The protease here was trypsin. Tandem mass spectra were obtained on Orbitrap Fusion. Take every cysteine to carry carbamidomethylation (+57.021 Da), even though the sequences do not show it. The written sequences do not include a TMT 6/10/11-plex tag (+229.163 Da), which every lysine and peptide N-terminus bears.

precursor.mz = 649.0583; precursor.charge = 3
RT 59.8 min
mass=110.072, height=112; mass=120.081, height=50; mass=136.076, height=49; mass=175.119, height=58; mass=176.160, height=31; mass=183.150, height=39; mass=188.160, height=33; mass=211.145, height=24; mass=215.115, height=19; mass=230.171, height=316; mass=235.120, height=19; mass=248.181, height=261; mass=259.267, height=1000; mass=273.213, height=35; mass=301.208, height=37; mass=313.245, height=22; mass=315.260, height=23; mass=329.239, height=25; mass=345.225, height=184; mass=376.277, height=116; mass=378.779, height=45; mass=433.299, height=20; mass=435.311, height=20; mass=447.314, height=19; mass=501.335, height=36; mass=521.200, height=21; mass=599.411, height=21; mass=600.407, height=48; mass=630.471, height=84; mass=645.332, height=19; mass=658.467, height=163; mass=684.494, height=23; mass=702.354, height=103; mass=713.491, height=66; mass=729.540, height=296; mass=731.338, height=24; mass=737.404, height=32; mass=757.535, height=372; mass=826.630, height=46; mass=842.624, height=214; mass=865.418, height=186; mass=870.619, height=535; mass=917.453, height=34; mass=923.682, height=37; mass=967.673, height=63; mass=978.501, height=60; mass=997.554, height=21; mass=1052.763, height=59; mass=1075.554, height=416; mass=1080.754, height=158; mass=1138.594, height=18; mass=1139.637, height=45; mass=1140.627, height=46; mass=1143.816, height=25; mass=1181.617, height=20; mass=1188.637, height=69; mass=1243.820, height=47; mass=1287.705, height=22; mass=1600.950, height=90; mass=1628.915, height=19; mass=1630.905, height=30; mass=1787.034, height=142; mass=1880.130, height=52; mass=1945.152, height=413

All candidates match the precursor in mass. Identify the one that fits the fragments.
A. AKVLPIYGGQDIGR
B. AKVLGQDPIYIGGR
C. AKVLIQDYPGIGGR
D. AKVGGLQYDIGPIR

The answer is A, AKVLPIYGGQDIGR. Match counts for b and y ions: 17 for A, 8 for B, 8 for C and 6 for D.

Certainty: confident, 99%
Assigned peaks: b4 at 870.619 | y10 at 1075.554 | b3 at 757.535 | cleaved tag at 230.171 | a3 at 729.540 | a4 at 842.624 | y8 at 865.418 | y3 at 345.225 | b2 at 658.467 | b6 at 1080.754 | y7 at 702.354 | b11 at 1600.950 | a2 at 630.471 | y11 at 1188.637 | b5 at 967.673 | y9 at 978.501 | a6 at 1052.763 | y1 at 175.119 | imm Y at 136.076 | b7 at 1243.820 | LP-CO internal at 183.150 | b1 at 301.208 | a1 at 273.213 | LP internal at 211.145 | y12 at 1287.705 | y2-NH3 at 215.115 | y6 at 645.332